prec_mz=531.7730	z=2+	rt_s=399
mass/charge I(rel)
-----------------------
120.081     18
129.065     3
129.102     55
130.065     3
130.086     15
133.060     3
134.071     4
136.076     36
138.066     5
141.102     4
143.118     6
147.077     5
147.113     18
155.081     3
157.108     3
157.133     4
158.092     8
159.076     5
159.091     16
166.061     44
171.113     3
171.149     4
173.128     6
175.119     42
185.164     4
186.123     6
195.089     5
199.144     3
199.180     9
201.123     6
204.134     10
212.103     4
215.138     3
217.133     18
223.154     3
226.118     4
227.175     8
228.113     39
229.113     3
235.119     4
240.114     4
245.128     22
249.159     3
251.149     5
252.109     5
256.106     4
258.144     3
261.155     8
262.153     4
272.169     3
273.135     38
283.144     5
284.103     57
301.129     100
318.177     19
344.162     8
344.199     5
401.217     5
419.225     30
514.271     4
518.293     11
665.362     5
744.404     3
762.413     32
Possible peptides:
* YHPFVTGGGK | 99%
Modified residues: none
Chemical formula: C50H71N13O13
Stretches of unproven order: Y1-H2
Assigned peaks: Imm-F at 120.081; y_1-H2O at 129.102; y_1-NH3 at 130.086; Imm-Y at 136.076; y_1 at 147.113; internal TG at 159.076; internal VT-CO at 173.128; y_2-H2O at 186.123; internal VT at 201.123; y_2 at 204.134; internal PF-CO at 217.133; internal HP at 235.119; internal PF at 245.128; internal VTG at 258.144; y_3 at 261.155; a_2 at 273.135; b_2 at 301.129; y_4 at 318.177; internal PFV at 344.199; y_5-H2O at 401.217; y_5 at 419.225; y_6 at 518.293; y_7 at 665.362; y_8-H2O at 744.404; y_8 at 762.413

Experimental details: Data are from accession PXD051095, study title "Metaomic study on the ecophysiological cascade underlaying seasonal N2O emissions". Sample details: organism: wastewater treatment plant microbial community; extract: total protein, tryptic peptides. Digestion of the proteins employed trypsin. For these measurements the instrument was Q Exactive Plus and fragmentation was done by HCD.